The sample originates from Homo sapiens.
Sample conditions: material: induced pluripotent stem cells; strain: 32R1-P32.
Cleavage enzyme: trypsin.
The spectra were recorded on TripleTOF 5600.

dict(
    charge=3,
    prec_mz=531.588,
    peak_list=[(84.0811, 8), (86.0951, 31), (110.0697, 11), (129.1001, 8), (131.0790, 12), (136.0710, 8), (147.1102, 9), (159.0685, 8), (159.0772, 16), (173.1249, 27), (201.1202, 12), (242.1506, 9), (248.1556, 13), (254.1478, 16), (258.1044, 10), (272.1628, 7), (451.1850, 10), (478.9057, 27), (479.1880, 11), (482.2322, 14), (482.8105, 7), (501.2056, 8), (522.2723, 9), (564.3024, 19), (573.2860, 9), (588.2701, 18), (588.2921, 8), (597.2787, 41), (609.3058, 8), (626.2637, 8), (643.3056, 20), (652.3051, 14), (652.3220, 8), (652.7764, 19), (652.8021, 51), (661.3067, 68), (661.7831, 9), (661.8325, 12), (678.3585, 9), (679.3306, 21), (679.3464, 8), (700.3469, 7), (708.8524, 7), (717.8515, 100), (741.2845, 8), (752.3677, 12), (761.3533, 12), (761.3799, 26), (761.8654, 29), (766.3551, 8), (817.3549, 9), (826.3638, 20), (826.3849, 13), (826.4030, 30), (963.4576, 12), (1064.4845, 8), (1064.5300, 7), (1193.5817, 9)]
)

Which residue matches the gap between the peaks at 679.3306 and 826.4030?
Here the gap is 147.0724, a match for phenylalanine (F) with its residue mass of 147.0684.

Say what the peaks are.
147.1102	y1+
564.3024	y5+
679.3306	y6+
826.4030	y7+
963.4576	y8+
482.2322	y8++
597.2787	y10++
661.3067	y11++
717.8515	y12++
478.9057	y12+++
159.0772	b2+
272.1628	b3+
588.2701	y10-H2O++
652.3051	y11-H2O++
652.8021	y11-NH3++
708.8524	y12-H2O++
752.3677	y13-H2O++
254.1478	b3-H2O+
131.0790	a2+
242.1506	internal LQ
451.1850	internal FDST
84.0811	K-NH3 immonium
86.0951	L/I immonium
110.0697	H immonium

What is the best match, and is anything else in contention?
ASLQETHFDSTQTK, high